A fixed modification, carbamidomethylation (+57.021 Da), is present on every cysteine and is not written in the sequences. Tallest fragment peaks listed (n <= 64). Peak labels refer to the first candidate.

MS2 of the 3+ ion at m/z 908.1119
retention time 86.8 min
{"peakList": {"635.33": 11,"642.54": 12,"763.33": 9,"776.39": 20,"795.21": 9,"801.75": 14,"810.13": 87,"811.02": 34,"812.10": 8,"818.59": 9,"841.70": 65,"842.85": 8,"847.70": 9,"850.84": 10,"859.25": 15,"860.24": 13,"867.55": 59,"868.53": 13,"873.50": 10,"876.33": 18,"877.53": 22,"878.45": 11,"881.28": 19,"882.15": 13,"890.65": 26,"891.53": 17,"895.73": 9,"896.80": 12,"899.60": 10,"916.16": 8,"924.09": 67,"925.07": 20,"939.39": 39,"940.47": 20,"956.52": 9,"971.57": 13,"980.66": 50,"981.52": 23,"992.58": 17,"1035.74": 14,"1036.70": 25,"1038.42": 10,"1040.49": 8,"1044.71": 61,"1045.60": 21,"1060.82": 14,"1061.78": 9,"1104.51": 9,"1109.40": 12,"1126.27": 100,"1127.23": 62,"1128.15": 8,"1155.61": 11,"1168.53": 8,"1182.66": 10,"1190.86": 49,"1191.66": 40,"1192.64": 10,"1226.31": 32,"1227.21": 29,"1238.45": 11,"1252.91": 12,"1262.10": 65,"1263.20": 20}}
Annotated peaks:
y9	1040.49
y14^2	810.13
y15^2	867.55
y16^2	924.09
y17^2	980.66
y18^2	1044.71
y19^2	1126.27
y20^2	1190.86
y21^2	1226.31
y22^2	1262.10
b6	635.33
b7	763.33
b8	876.33
b10	1104.51
y22^3 or b15^2	841.70
b9-H2O or y17-H2O^2	971.57
Interpretation: AEAAEYQIIDGYDENNMPIKRPGK, 99%
Chemical formula: C118H184N32O40S
Intensity explained: 47%
Bonds covered: 10 of 23
Precursor neutral mass: 2721.314 Da

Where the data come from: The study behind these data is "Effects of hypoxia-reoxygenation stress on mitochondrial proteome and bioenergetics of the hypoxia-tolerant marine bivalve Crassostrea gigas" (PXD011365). Origin (species): Magallana gigas. Recorded for this sample: material: gill mitochondria; extract: phosphoprotein-enriched mitochondrial proteins. The peptides come from proteins digested with trypsin. The fragments were produced by CID. Fragment masses are of low resolution, good to about 0.5 m/z.